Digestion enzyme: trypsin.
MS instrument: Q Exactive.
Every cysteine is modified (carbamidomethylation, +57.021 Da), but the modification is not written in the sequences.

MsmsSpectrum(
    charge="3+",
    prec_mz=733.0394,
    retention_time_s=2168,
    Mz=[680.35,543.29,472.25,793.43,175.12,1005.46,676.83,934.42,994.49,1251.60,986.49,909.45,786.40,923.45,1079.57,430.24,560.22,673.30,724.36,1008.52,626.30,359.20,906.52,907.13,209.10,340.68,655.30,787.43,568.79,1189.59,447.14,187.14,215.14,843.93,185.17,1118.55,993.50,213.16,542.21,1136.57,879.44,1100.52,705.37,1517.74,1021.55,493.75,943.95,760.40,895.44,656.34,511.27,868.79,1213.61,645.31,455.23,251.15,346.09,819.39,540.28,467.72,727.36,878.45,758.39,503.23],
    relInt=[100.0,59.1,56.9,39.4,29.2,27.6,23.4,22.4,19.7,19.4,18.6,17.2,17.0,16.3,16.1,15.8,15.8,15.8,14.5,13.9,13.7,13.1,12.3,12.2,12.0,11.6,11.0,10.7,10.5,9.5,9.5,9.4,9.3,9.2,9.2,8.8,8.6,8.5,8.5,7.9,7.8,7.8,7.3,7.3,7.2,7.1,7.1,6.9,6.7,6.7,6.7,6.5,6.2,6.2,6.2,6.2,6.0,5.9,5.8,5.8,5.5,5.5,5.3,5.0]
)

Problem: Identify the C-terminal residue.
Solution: Residue: arginine (R).

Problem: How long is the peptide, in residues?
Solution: Residues: 20.

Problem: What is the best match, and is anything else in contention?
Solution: RIEEAGYDAIAVNDHLAPSR [confident, 99%]

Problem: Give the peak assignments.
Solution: y1 (175.12) | y3 (359.20) | y4 (430.24) | y8^2 (455.23) | b8^2 (467.72) | b9^2 (503.23) | y10^2 (540.28) | b6 (656.34) | precursor-NH3^3 (727.36) | b7 (819.39) | y8 (909.45) | b8 (934.42) | b9 (1005.46) | y9 (1008.52) | y10 (1079.57) | b10-H2O (1100.52) | b10 (1118.55) | b11 (1189.59) | b14 (1517.74)